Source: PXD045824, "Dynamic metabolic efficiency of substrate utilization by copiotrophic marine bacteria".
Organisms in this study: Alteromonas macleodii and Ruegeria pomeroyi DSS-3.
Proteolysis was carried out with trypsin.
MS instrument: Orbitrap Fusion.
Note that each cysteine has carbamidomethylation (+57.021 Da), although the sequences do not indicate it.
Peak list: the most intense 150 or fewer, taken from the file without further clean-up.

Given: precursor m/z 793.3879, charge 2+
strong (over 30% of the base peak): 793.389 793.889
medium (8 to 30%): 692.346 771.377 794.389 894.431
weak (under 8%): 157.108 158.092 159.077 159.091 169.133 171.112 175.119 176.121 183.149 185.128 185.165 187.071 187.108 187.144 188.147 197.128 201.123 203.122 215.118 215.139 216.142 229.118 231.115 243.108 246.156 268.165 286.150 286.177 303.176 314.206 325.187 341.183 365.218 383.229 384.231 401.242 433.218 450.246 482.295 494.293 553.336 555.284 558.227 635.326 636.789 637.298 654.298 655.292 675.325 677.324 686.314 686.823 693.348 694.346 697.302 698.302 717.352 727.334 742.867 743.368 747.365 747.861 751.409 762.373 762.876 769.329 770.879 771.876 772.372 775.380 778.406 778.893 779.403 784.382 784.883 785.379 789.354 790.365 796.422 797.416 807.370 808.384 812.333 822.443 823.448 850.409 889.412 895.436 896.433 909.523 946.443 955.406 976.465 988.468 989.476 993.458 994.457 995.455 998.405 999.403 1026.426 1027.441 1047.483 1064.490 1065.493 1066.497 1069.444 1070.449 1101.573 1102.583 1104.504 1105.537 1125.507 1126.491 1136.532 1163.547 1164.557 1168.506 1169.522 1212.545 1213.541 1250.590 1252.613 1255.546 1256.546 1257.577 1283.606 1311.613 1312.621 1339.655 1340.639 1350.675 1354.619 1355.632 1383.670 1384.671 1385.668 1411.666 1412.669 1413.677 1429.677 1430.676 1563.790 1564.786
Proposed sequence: none found
Measured neutral mass: 1584.761 Da